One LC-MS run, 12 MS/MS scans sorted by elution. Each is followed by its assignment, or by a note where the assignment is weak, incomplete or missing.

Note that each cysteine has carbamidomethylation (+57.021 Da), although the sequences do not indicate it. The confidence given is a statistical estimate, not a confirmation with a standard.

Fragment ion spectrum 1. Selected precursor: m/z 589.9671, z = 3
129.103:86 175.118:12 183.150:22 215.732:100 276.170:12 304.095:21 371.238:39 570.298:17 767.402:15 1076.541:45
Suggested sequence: GDMLFKPIDENHPVR (fairly confident)
Calculated monoisotopic mass: 1766.8774 Da
Mass error: +1.2 ppm
Matched intensity: 32%
Taxon: Streptococcus mutans
Annotated peaks:
- 175.12: y1+
- 304.10: b3+
- 371.24: y3+
- 1076.54: y9+

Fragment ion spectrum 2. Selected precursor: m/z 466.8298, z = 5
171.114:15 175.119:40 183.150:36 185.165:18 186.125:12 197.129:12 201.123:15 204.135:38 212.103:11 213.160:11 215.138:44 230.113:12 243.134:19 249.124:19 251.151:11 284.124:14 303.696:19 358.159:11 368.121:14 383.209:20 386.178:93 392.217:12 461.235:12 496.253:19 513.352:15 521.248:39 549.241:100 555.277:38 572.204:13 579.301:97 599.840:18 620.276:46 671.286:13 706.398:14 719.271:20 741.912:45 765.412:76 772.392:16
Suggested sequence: NRDYAFGFHDDVKPLYSTGK (fairly confident)
Calculated monoisotopic mass: 2329.1127 Da
Mass error: -0.1 ppm
Matched intensity: 46%
Taxon: Streptococcus mutans
Annotated peaks:
- 186.13: y2-H2O+
- 204.14: y2+
- 368.12: internal-HDD
- 383.21: y7++
- 386.18: b3+
- 392.22: y4+
- 461.24: internal-PLYS
- 521.25: a4+
- 549.24: b4+
- 555.28: y5+
- 620.28: b5+
- 765.41: y7+

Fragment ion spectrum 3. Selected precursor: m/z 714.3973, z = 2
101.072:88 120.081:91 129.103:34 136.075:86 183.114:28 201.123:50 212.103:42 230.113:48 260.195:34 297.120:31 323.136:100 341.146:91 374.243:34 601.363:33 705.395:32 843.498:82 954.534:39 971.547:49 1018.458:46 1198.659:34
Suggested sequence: QTQVQELVQNLK (confident)
Calculated monoisotopic mass: 1426.7780 Da
Mass error: +1.4 ppm
Matched intensity: 60%
Taxon: Streptococcus mutans
Annotated peaks:
- 101.07: a1+
- 129.10: y1-H2O+
- 212.10: b2-H2O+
- 230.11: b2+
- 260.20: y2+
- 341.15: b3-NH3+
- 374.24: y3+
- 601.36: y5+
- 705.40: p-H2O++
- 843.50: y7+
- 954.53: y8-NH3+
- 971.55: y8+
- 1198.66: y10+

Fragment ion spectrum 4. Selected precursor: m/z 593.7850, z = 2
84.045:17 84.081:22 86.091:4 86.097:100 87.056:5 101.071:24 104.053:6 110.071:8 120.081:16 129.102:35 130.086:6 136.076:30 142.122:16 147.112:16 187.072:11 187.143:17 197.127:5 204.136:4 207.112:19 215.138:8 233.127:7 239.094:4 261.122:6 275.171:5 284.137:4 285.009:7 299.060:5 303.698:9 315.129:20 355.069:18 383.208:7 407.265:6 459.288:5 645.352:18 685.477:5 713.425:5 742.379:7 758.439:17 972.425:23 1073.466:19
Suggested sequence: LTDDGYDFLK (confident)
Calculated monoisotopic mass: 1185.5554 Da
Mass error: +0.1 ppm
Matched intensity: 55%
Taxon: Streptococcus mutans
Annotated peaks:
- 84.08: imm. K-NH3
- 86.10: imm. L/I
- 120.08: imm. F
- 129.10: y1-H2O+
- 130.09: y1-NH3+
- 136.08: imm. Y
- 147.11: y1+
- 187.14: a2+
- 197.13: b2-H2O+
- 215.14: b2+
- 407.27: y3+
- 742.38: y6+
- 972.43: y8+
- 1073.47: y9+

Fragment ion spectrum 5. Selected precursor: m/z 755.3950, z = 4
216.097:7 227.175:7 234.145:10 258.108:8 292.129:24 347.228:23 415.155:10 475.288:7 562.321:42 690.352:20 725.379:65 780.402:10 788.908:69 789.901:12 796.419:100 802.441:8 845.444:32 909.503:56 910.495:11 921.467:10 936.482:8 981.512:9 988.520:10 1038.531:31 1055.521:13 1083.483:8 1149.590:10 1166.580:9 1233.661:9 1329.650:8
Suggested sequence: VVGQGTHKELLANNDIYQEIAYSQLSK (fairly confident)
Calculated monoisotopic mass: 3017.5458 Da
Mass error: +1.7 ppm
Matched intensity: 84%
Taxon: Streptococcus mutans
Annotated peaks:
- 216.10: internal-SQ
- 227.18: internal-LL
- 234.15: y2+
- 258.11: internal-QE
- 292.13: internal-YQ
- 347.23: y3+
- 415.16: internal-ANND
- 475.29: y4+
- 562.32: y5+
- 725.38: y6+
- 780.40: b15-NH3++
- 788.91: b15++
- 796.42: y7+
- 845.44: b16++
- 909.50: y8+
- 936.48: b9+
- 1038.53: y9+
- 1055.52: b19++
- 1149.59: y10-NH3+
- 1329.65: y11+

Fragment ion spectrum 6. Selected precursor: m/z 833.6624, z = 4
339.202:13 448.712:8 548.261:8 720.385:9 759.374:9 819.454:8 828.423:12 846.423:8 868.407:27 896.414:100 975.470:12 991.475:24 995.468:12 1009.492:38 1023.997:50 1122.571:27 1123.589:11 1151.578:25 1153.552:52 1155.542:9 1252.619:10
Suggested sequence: LPIQYGSSYLYPTISMGAHVSAVPNHQMNR (fairly confident)
Calculated monoisotopic mass: 3330.6278 Da
Mass error: -2.2 ppm
Matched intensity: 87%
Taxon: Streptococcus mutans
Annotated peaks:
- 339.20: internal-PIQ
- 448.71: y7++
- 548.26: y4+
- 759.37: y14++
- 828.42: b8-H2O+
- 846.42: b8+
- 868.41: y16++
- 896.41: y7+
- 975.47: y18++
- 991.48: b9-H2O+
- 995.47: y8+
- 1009.49: b9+
- 1024.00: y19++
- 1122.57: b10+
- 1153.55: y10+
- 1252.62: y11+

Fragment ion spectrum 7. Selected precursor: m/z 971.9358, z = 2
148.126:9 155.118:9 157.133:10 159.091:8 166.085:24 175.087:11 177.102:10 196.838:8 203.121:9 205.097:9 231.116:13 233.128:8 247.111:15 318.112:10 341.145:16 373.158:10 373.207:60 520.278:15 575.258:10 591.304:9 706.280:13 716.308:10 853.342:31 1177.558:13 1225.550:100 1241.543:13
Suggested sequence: VM[Oxidation]ADWVPDQMYAFPEK (leaning) or VMADWVPDQM[Oxidation]YAFPEK (doubtful)
Taxon: Streptococcus mutans
Annotated peaks (top candidate):
- 159.09: imm. W
- 247.11: b2+
- 341.15: internal-PDQ
- 373.21: y3+
- 520.28: y4+
- 591.30: y5+
- 706.28: internal-PDQMYA
- 1225.55: y10+

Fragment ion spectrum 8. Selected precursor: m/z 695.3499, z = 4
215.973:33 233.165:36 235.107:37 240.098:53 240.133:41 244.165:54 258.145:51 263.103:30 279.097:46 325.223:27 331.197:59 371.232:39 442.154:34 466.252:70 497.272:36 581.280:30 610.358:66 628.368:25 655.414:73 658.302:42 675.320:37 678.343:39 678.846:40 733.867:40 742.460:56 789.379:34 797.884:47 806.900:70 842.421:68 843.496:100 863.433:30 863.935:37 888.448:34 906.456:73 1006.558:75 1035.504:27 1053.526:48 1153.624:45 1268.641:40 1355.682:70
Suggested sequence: EKSGLLYDFIEQSDFYTSPVKSPK (confident)
Calculated monoisotopic mass: 2777.3800 Da
Mass error: -3.4 ppm
Matched intensity: 72%
Taxon: Streptococcus mutans
Annotated peaks:
- 235.11: internal-DF-CO
- 240.13: b2-H2O+
- 244.17: y2+
- 258.15: b2+
- 263.10: internal-DF
- 279.10: internal-YD
- 325.22: internal-PVK
- 331.20: y3+
- 497.27: b5-H2O+
- 610.36: b6-H2O+
- 628.37: b6+
- 655.41: y6+
- 678.34: y12++
- 678.85: y12++ M+1
- 733.87: y13-NH3++
- 797.88: y14-H2O++
- 806.90: y14++
- 843.50: y8+
- 863.43: y15++
- 863.94: y15++ M+1
- 888.45: b8-H2O+
- 906.46: b8+
- 1006.56: y9+
- 1035.50: b9-H2O+
- 1053.53: b9+
- 1153.62: y10+
- 1268.64: y11+
- 1355.68: y12+

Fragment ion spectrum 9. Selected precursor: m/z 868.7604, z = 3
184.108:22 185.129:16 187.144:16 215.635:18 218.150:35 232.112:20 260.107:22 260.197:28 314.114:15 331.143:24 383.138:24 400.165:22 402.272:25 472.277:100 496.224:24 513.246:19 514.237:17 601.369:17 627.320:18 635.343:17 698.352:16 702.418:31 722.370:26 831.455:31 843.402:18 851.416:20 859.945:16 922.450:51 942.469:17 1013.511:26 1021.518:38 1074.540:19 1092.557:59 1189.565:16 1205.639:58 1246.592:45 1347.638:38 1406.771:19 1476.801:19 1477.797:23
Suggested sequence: ALQNMGVEVAMLTGDNEETAQAIAK (confident)
Calculated monoisotopic mass: 2603.2571 Da
Mass error: +0.9 ppm
Matched intensity: 31%
Annotated peaks:
- 185.13: b2+
- 218.15: y2+
- 402.27: y4+
- 601.37: y6+
- 702.42: y7+
- 831.46: y8+
- 843.40: b8+
- 942.47: b9+
- 1013.51: b10+
- 1074.54: y10+
- 1189.57: y11+
- 1246.59: y12+
- 1347.64: y13+
Probable second peptide in the scan: QMASILAVAESYPDLK [z=2] - b2+ 260.11, y2+ 260.20, b3+ 331.14, y4+ 472.28, y5+ 635.34, y6+ 722.37, y7+ 851.42, y8+ 922.45, y9+ 1021.52, y10+ 1092.56, y11+ 1205.64, y14+ 1476.80

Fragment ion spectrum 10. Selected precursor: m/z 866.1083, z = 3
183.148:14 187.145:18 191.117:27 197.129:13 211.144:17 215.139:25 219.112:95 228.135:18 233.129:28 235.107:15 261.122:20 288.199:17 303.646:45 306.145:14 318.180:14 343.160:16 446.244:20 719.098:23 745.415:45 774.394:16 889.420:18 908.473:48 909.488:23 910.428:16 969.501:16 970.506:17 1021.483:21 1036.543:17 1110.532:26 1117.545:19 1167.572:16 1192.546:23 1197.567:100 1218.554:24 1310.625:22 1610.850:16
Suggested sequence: AFVPEWKESVLLSSDYSQIELR (fairly confident)
Calculated monoisotopic mass: 2595.3221 Da
Mass error: -7.3 ppm
Matched intensity: 42%
Taxon: Streptococcus mutans
Annotated peaks:
- 191.12: a2+
- 197.13: internal-VP
- 219.11: b2+
- 288.20: y2+
- 318.18: b3+
- 745.42: y6+
- 908.47: y7+
- 1110.53: y9+
- 1197.57: y10+

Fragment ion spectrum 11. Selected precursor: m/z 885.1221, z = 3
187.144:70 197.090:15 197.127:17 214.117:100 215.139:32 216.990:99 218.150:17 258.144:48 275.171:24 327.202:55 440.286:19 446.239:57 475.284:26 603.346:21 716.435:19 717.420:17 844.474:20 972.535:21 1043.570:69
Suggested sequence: VNILMSTYNGQEFIAQQIQSIQK (fairly confident)
Calculated monoisotopic mass: 2652.3581 Da
Mass error: -5.1 ppm
Matched intensity: 59%
Annotated peaks:
- 197.09: b2-NH3+
- 214.12: b2+
- 258.14: y2-NH3+
- 275.17: y2+
- 327.20: b3+
- 440.29: b4+
- 475.28: y4+
- 603.35: y5+
- 716.44: y6+
- 844.47: y7+
- 972.54: y8+
- 1043.57: y9+

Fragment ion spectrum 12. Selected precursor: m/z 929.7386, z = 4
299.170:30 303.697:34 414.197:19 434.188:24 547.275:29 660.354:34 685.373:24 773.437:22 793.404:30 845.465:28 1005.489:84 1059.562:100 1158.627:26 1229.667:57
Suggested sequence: QGIESTKDVIALNVAGGLDIYDDVAVGQTILIDDGK (fairly confident)
Calculated monoisotopic mass: 3714.9204 Da
Mass error: +1.3 ppm
Matched intensity: 64%
Taxon: Streptococcus mutans
Annotated peaks:
- 299.17: b3+
- 434.19: y4+
- 547.28: y5+
- 660.35: y6+
- 685.37: b13++
- 773.44: y7+
- 1059.56: y10+
- 1158.63: y11+
- 1229.67: y12+

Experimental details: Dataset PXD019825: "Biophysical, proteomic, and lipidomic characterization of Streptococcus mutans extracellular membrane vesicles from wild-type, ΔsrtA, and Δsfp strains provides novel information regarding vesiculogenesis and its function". Species sampled: Streptococcus mutans serotype C. The peptides result from digestion with trypsin. These spectra were measured on Q Exactive HF.